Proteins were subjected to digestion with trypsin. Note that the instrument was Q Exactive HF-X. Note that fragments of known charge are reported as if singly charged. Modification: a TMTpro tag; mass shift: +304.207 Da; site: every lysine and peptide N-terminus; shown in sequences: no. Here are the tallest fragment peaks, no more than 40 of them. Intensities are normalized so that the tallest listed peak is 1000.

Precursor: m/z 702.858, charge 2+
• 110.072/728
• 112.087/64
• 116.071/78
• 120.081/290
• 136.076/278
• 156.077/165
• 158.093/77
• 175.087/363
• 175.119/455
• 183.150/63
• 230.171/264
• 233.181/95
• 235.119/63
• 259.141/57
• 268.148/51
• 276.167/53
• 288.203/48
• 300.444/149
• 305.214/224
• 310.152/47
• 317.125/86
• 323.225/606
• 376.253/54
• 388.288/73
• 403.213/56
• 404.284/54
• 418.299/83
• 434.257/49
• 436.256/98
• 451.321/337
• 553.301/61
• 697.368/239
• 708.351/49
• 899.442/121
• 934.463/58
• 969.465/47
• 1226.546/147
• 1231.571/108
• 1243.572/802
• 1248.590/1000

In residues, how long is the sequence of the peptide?
Residue count: 8.

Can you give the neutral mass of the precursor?
The neutral mass is 1403.701 Da, from (m/z − 1.00728) × 2.

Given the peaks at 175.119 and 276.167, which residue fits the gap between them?
The spacing of 101.048 matches threonine (T), whose residue mass is 101.048.

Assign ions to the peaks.
mz,ion
175.119,y(1)
120.081,imm. F
697.368,b(3)
305.214,whole tag
899.442,b(4)
436.256,b(1)
158.093,y(1)-NH3
112.087,imm. R-NH3
259.141,y(2)-NH3
276.167,y(2)
708.351,y(5)
969.465,y(7)

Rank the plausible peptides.
MFNW(+15.99)MVTR
Match probability: 90%

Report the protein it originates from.
Myosin-6 (MYH6, P13533), residues 436 to 443; it is shared, with other genes numbering 1.

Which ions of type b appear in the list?
b1, b3 and b4.

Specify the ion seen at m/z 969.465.
m/z 969.465 is y(7): the last 7 residues (FNWMVTR), charge 1+.